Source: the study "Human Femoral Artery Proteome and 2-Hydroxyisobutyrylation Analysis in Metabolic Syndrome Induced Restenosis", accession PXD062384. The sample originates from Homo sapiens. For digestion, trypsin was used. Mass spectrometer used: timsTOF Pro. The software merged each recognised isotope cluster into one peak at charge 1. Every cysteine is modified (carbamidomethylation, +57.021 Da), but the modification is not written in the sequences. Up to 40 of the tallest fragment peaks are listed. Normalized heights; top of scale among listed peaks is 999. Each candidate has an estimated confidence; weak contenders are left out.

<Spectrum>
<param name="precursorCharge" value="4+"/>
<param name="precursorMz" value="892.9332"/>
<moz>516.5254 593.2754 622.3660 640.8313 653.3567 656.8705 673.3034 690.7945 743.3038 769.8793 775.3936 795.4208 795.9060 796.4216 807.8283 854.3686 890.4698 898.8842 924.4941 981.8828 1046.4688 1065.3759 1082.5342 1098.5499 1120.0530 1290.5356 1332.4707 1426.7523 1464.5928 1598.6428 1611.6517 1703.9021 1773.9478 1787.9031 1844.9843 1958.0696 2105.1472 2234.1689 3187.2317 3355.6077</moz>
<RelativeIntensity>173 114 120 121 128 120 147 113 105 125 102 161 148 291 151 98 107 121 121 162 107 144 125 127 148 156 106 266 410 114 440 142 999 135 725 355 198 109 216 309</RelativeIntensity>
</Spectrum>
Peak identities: 622.3660 (y5), 656.8705 (y11++), 1426.7523 (y12), 795.4208 (y13++), 1773.9478 (y15), 1844.9843 (y16), 1958.0696 (y17), 653.3567 (y17+++), 2105.1472 (y18), 2234.1689 (y19), 3355.6077 (y28), 1464.5928 (b12), 1611.6517 (b13), 854.3686 (b14-NH3++)
Likeliest peptide: VNNVFDHFSDCEFLAALYNPFGNFKPHLQK
Confidence: 90%
Modifications: only the fixed ones | Monoisotopic mass: 3567.7034 Da | Cleavages seen: 10 of 29 | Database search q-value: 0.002